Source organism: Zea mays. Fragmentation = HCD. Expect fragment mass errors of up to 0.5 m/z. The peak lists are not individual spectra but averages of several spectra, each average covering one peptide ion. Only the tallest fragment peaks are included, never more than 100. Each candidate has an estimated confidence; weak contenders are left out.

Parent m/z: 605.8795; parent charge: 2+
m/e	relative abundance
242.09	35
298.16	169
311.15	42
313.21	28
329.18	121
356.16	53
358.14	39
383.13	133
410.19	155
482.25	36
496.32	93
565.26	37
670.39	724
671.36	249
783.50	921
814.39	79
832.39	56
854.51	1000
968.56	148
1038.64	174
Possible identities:
1. ATALALLPSVVR, probability 90%
Intensity explained: 82% | Residues the ladder does not order: A1-T2, A3-L4, L7-R12
Matched peaks: {"854.51": "y8", "783.50": "y7", "670.39": "y6", "671.36": "y6 isotope", "1038.64": "y10", "410.19": "b5-H2O", "383.13": "y7-H2O 2+", "329.18": "a4", "356.16": "y3-NH3"}